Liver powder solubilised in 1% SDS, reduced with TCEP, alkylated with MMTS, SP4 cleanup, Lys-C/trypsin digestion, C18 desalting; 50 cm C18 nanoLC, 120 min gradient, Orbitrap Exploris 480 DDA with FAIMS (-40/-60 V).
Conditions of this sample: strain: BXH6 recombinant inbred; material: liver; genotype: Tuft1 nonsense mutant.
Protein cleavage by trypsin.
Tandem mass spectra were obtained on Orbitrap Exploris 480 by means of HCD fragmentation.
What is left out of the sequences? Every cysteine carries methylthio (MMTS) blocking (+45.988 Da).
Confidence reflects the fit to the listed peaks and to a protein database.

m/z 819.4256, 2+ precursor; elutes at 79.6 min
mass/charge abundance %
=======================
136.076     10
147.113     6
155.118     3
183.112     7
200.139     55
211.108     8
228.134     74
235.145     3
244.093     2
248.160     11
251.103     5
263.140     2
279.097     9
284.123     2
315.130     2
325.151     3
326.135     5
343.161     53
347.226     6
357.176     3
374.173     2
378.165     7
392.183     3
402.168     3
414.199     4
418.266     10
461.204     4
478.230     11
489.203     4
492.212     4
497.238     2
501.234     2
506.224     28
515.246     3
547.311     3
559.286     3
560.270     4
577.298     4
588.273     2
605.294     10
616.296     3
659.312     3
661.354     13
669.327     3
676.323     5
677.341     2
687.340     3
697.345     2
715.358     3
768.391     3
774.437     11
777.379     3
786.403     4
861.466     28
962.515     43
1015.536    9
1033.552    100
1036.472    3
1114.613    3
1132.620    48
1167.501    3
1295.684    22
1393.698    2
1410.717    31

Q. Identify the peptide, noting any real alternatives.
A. NLDYVATSINEAVTK
Estimated probability: 0.99

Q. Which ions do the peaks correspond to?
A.
y(10) 1033.552
b(2) 228.134
a(2) 200.139
b(3) 343.161
y(11) 1132.620
y(9) 962.515
y(13) 1410.717
b(4) 506.224
y(8) 861.466
y(12) 1295.684
y(6) 661.354
y(7) 774.437
a(4) 478.230
y(2) 248.160
b(5) 605.294
immonium Y 136.076
y(4) 418.266
y(10)-H2O 1015.536
int DY 279.097
b(2)-NH3 211.108
int DYV 378.165
y(1) 147.113
y(3) 347.226
b(6) 676.323
b(3)-NH3 326.135
int DY-CO 251.103
a(5) 577.298
int NEAV 414.199
b(4)-NH3 489.203
int LDY 392.183
y(11)-H2O 1114.613
b(3)-H2O 325.151
int YV-CO 235.145
y(5) 547.311
b(7) 777.379
int INE 357.176
y(13)-NH3 1393.698
int NE 244.093
int YV 263.140
b(5)-NH3 588.273
int NEA 315.130
y(13)-NH3^2 697.345

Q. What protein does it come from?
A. Aspartate aminotransferase, cytoplasmic (Got1, P13221), residues 397 to 411.

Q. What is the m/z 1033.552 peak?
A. The peak at m/z 1033.552 is the ion y(10), which here means the last 10 residues (ATSINEAVTK), charge 1+.

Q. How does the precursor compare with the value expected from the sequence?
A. m/z calculated: 819.4227. Resulting error: +3.6 ppm.